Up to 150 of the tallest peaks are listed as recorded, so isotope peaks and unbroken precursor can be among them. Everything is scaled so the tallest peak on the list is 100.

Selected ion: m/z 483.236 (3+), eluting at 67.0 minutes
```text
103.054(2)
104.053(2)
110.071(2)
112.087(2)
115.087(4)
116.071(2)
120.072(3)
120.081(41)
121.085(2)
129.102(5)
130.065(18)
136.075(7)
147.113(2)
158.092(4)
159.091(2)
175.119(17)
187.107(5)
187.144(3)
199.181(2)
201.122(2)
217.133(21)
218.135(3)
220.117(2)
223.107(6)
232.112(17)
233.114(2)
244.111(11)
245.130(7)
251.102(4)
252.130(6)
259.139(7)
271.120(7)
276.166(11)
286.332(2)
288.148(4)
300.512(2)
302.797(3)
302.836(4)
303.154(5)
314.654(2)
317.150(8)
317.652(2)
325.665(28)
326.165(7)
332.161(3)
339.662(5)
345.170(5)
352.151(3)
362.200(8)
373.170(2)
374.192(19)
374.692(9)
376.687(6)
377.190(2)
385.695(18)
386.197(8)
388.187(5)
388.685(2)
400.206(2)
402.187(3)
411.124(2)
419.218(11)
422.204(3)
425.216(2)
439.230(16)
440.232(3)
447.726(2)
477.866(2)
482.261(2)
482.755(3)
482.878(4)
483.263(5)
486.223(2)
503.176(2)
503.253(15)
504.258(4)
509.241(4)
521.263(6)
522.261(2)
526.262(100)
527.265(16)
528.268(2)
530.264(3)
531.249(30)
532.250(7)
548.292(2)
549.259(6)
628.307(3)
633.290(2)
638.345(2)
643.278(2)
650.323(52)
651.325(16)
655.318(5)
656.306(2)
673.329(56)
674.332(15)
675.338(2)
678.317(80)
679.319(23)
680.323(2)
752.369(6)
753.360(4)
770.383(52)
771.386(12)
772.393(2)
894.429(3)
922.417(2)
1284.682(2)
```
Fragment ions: 526.262: y4+; 678.317: b5+; 673.329: y5+; 650.323: a5+; 770.383: y6+; 120.081: imm F; 531.249: b4+; 679.319: b5+ M+1; 217.133: FP-CO internal; 385.695: y6++; 175.119: y1+; 527.265: y4+ M+1; 439.230: y3+; 651.325: a5+ M+1; 674.332: y5+ M+1; 503.253: a4+; 771.386: y6+ M+1; 276.166: y2+; 386.197: y6++ M+1; 245.130: FP internal; 136.075: imm Y; 259.139: y2-NH3+; 271.120: b2-NH3+; 532.250: b4+ M+1; 376.687: y6-H2O++; 752.369: y6-H2O+; 223.107: SY-CO internal; 388.187: b6++; 345.170: b3+; 655.318: y5-H2O+; 339.662: b5++; 158.092: y1-NH3+; 753.360: y6-NH3+; 504.258: a4+ M+1; 288.148: b2+; 251.102: SY internal; 422.204: y3-NH3+; 440.232: y3+ M+1; 218.135: FP-CO internal M+1; 352.151: SYT internal; 332.161: PFS internal; 656.306: y5-NH3+; 121.085: imm F M+1; 772.393: y6+ M+2; 680.323: b5+ M+2; 675.338: y5+ M+2; 388.685: b6++ M+1; 377.190: y6-H2O++ M+1; 159.091: imm W; 528.268: y4+ M+2; 104.053: imm M; 400.206: RGW internal; 112.087: imm R-NH3; 220.117: y3++
Proposed peptide: MRGWFPFSYTR (secure)
Chemical formula: C69H94N18O15S
Calculated mass: 1446.6867 Da
Explained intensity: 74%
Bonds covered: 9 of 10
Source protein: BAR/IMD domain-containing adapter protein 2 (Baiap2, Q8BKX1)
Protein positions: 424-434
Taxon: Mus musculus
Precursor neutral mass: 1446.686 Da

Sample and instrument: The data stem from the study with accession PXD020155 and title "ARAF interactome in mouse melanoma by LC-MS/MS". The specimen is from Mus musculus. Recorded for this sample: strain: NRAS-mutated mouse melanoma cells; material: cultured melanoma cells; medium: HAM F-12 with 10% fetal bovine serum; extract: anti-ARAF immunoprecipitation, on-bead tryptic digest. Enzyme: trypsin. Acquisition: HCD on Q Exactive HF-X.